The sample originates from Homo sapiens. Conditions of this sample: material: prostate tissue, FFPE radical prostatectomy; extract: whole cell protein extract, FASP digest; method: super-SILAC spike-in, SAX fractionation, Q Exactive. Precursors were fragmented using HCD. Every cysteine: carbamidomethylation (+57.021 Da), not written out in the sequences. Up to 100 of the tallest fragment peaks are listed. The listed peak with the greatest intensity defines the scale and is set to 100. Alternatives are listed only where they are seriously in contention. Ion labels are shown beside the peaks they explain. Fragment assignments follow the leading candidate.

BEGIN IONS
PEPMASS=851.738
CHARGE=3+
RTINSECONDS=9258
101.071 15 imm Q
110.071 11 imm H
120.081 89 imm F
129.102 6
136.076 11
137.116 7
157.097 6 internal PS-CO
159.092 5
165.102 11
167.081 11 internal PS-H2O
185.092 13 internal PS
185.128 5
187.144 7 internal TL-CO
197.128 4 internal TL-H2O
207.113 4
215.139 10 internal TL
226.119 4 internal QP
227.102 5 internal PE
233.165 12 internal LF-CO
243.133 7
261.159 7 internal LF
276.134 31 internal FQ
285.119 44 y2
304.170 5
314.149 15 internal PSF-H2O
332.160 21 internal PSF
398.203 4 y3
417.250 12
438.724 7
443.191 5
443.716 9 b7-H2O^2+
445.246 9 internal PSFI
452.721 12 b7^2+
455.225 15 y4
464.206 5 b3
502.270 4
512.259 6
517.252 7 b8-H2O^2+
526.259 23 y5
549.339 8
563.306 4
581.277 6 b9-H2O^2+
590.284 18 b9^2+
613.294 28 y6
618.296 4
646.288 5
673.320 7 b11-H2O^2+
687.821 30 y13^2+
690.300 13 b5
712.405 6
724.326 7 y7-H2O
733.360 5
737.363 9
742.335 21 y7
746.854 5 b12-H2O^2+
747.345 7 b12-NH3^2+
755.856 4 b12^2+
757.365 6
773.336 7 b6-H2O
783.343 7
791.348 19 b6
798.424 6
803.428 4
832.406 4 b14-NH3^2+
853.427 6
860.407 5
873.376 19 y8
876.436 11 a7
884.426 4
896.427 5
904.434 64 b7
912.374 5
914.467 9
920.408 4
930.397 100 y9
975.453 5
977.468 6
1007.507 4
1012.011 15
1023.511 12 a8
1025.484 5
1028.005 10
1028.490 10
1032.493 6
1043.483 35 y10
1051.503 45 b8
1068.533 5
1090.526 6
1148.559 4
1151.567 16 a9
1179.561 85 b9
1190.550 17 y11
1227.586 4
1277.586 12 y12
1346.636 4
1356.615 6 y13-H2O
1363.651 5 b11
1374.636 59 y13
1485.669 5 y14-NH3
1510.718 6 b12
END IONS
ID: FRCPETLFQPSFIGMESAGIHE (99%)
Modifications: only the fixed ones | Molecular formula: C114H169N29O34S2 | Monoisotopic mass: 2552.1828 Da | Explained intensity: 79% | Cleavages seen: 17 of 21 | Precursor neutral mass: 2552.192 Da | Order not fixed by the main ion series: F1-C3, P4-E5, H21-E22